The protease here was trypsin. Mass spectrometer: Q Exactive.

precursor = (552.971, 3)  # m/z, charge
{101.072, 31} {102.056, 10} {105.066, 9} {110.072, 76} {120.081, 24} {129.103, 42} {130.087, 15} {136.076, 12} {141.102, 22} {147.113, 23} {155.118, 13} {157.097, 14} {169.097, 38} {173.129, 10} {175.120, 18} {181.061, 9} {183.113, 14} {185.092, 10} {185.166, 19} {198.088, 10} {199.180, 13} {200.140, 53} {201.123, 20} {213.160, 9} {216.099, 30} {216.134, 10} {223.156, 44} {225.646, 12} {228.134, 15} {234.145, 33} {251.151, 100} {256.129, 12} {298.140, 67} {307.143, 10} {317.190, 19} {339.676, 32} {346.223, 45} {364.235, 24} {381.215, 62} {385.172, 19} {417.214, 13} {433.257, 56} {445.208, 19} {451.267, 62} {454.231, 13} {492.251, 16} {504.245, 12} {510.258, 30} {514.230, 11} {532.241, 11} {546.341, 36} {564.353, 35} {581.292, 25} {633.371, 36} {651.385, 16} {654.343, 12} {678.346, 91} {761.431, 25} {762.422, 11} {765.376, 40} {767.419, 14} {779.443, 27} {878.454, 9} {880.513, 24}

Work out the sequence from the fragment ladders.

Precursor (3+) at m/z 552.971: neutral mass 1655.891 Da.

Series: y; read from: C-terminus; start: water plus a proton (19.018):
y1 147.113: +128.095 = K
y2 234.145: +87.032 = S
y3 381.215: +147.070 = F
y4 510.258: +129.043 = E
y5 581.292: +71.034 = A
y6 678.346: +97.054 = P
y7 765.376: +87.030 = S
y8 878.454: +113.078 = L/I
From: last y ion; to: whole peptide (MH+); difference: 778.44 = a gap, left open

The b series is read from the N-terminus and starts from a proton (1.007):
b2 251.151: +250.144 = tentatively H + L/I, order unknown
b3 364.235: +113.084 = L/I
b4 451.267: +87.032 = S
b5 564.353: +113.086 = L/I
b6 651.385: +87.032 = S
b7 779.443: +128.058 = Q

Together the steps give [gap 250.144]LSLSQLSPAEFSK, with each open stretch written as its mass. Leu and Ile weigh the same, so both are written L.

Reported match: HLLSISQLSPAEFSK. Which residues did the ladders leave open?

Gap 250.144 -> HL (250.143)
Total: 1655.888 Da calculated, 1655.891 Da from the precursor.

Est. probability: 99%
Matched peaks:
147.113 → y(1)
234.145 → y(2)
381.215 → y(3)
510.258 → y(4)
581.292 → y(5)
678.346 → y(6)
339.676 → y(6)^2+
765.376 → y(7)
878.454 → y(8)
251.151 → b(2)
364.235 → b(3)
451.267 → b(4)
564.353 → b(5)
651.385 → b(6)
779.443 → b(7)
129.103 → y(1)-18
130.087 → y(1)-17
216.134 → y(2)-18
492.251 → y(4)-18
346.223 → b(3)-18
433.257 → b(4)-18
546.341 → b(5)-18
633.371 → b(6)-18
317.190 → b(6)-18^2+
761.431 → b(7)-18
762.422 → b(7)-17
223.156 → a(2)
141.102 → PA-28 internal
157.097 → SP-28 internal
169.097 → PA internal
173.129 → LS-28 internal
183.113 → LS-18 internal
185.092 → SP internal
198.088 → SQ-18 internal
201.123 → LS internal
216.099 → SQ internal
256.129 → SPA internal
298.140 → PAE internal
385.172 → SPAE internal
445.208 → PAEF internal
532.241 → PAEFS internal
101.072 → Imm-Q
102.056 → Imm-E
110.072 → Imm-H
120.081 → Imm-F